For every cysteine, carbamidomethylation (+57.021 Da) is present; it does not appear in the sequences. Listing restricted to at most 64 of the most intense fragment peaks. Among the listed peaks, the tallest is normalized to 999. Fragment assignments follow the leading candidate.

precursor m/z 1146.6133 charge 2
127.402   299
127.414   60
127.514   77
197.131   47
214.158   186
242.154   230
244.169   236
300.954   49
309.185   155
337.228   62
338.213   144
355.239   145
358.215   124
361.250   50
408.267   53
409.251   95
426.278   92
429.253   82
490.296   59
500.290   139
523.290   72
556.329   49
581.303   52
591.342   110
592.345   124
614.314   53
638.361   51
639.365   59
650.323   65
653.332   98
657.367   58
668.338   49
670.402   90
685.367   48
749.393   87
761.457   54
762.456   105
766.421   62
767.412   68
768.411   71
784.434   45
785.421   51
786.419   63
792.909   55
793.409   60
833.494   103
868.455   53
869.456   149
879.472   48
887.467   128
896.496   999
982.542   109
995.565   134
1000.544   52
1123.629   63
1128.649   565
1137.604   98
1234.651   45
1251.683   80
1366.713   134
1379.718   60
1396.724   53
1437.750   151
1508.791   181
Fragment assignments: {"244.169": "y2", "358.215": "y3", "429.253": "y4", "500.290": "y5", "670.402": "y7", "896.496": "y9", "995.565": "y10", "1123.629": "y11", "1251.683": "y12", "1366.713": "y13", "1437.750": "y14", "1508.791": "y15", "242.154": "b2", "355.239": "b3", "426.278": "b4", "685.367": "b7", "784.434": "b8", "1396.724": "b14", "879.472": "y9-NH3", "1234.651": "y12-NH3", "337.228": "b3-H2O", "338.213": "b3-NH3", "408.267": "b4-H2O", "409.251": "b4-NH3", "523.290": "b5-H2O", "581.303": "b6-NH3", "668.338": "b7-NH3", "766.421": "b8-H2O", "767.412": "b8-NH3", "214.158": "a2", "657.367": "a7", "1137.604": "precursor-H2O++", "197.131": "internal VP"}
Sequence: QILAN(deam)GSVAADQQVPEGLAANPK
Probability correct: 95%
Competing matches: none
Mods: deamidation on N5 | Molecular formula: C98H162N28O35 | Monoisotopic mass: 2291.1757 Da | Precursor error: +15.8 ppm | Cleavages seen: 16 of 22 | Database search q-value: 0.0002 | Protein match: Peptide ABC transporter substrate-binding protein (CNY62_04075, A0A1D2L0Z2) | Organism: Brochothrix thermosphacta | Measured neutral mass: 2291.212 Da

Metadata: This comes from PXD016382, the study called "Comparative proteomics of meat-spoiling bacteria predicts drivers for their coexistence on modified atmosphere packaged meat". Recorded for this sample: material: bacterial cells; medium: meat simulation medium; time: exponential growth phase. The digesting enzyme was trypsin. Acquired on Q Exactive HF-X with HCD.